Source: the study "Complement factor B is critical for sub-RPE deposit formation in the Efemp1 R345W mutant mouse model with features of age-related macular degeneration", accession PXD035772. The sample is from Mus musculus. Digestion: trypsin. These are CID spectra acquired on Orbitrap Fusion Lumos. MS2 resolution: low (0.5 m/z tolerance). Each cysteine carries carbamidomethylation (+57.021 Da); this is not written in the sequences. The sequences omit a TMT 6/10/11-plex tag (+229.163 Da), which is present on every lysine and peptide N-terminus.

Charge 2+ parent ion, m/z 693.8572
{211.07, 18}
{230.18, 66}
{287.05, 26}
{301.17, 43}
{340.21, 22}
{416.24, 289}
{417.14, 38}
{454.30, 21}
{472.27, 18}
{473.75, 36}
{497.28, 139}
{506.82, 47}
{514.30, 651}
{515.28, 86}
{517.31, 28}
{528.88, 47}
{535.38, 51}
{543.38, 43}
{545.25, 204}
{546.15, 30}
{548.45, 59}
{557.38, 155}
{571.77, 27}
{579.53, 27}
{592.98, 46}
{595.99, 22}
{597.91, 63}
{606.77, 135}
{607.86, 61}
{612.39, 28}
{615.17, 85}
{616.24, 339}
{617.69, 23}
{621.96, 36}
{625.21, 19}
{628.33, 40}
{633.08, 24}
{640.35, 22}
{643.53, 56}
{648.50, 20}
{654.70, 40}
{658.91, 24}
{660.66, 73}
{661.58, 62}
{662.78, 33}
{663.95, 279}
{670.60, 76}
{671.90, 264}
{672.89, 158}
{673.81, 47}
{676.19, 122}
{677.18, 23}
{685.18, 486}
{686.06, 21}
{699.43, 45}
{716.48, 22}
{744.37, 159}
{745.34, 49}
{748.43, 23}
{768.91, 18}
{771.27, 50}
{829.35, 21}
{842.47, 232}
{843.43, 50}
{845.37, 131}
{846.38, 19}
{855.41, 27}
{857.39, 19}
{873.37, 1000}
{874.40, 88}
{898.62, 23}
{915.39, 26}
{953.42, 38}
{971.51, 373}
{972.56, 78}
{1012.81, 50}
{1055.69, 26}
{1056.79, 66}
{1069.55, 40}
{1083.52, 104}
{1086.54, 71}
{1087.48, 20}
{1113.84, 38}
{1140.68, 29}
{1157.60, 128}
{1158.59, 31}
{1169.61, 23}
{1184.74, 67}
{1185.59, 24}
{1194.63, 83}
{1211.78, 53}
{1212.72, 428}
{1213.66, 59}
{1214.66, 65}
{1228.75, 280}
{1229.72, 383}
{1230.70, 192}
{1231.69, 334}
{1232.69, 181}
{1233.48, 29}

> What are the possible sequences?
1) ADEAQEPLER 0.99

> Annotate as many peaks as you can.
301.17 → b1
416.24 → b2
497.28 → y4-NH3
514.30 → y4
515.28 → y4+i
517.31 → a3
545.25 → b3
546.15 → b3+i
616.24 → b4
685.18 → p-H2O²⁺
744.37 → b5
745.34 → b5+i
842.47 → y7
843.43 → y7+i
845.37 → a6
855.41 → b6-H2O
873.37 → b6
874.40 → b6+i
971.51 → y8
972.56 → y8+i
1069.55 → y9-NH3
1083.52 → b8
1086.54 → y9
1087.48 → y9+i
1194.63 → b9-H2O
1212.72 → b9
1213.66 → b9+i

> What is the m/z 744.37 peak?
m/z 744.37, ion b5, the first 5 residues (ADEAQ), charge 1+.

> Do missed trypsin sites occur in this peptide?
There are none.

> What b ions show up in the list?
b1, b2, b3, b4, b5, b6, b8 and b9.

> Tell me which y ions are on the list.
y4, y7, y8 and y9.